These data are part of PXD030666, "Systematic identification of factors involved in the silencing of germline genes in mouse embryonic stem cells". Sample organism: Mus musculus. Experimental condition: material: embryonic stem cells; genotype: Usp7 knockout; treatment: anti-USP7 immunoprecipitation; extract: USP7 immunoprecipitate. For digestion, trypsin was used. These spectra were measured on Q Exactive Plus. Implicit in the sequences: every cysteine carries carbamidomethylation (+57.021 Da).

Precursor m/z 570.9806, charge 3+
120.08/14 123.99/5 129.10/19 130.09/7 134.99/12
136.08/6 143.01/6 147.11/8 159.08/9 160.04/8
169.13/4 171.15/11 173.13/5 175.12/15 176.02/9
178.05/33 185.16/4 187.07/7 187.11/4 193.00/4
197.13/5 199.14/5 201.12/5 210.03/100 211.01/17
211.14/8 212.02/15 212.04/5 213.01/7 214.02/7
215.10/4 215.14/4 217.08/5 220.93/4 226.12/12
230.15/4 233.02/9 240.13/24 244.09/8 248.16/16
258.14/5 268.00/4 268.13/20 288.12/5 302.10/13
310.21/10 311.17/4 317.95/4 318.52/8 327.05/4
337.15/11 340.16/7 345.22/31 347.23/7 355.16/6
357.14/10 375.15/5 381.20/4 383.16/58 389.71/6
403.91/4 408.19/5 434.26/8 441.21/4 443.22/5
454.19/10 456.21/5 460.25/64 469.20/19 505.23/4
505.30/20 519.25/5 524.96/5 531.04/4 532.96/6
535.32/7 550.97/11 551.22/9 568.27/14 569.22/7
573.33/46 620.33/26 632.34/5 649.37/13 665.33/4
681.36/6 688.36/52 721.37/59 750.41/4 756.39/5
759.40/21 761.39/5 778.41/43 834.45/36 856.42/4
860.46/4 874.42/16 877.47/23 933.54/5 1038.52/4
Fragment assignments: 147.11 [y1 +K] | 248.16 [y2 +T] | 347.23 [y3 +V] | 434.26 [y4 +S] | 505.30 [y5 +A] | 620.33 [y6 +D] | 721.37 [y7 +T] | 834.45 [y8 +I] | 211.14 [b2 +LP] | 310.21 [b3 +V] | 535.32 [b5 +PQ] | 649.37 [b6 +N] | 778.41 [b7 +E] | 877.47 [b8 +V] | 129.10 [y1-H2O] | 130.09 [y1-NH3] | 230.15 [y2-H2O] | 632.34 [b6-NH3] | 761.39 [b7-NH3] | 860.46 [b8-NH3] | 750.41 [a7] | 240.13 [internal-ASV-H2O] | 258.14 [internal-ASV] | 288.12 [internal-TDA] | 340.16 [internal-PQN] | 375.15 [internal-TDAS] | 469.20 [internal-PQNE] | 568.27 [internal-PQNEV] | 665.33 [internal-PVPQNE] | 681.36 [internal-PQNEVI]
Sequence: LPVPQNEVITDASVTK
Assignment confidence: very high, 99%
PTMs: none; Theoretical neutral mass: 1709.9200 Da; Error: +0.0 ppm; Explained intensity: 33%; Source protein: Echinoderm microtubule-associated protein-like 4 (Eml4, Q3UMY5); Position in protein: 879-894; Measured neutral mass: 1709.920 Da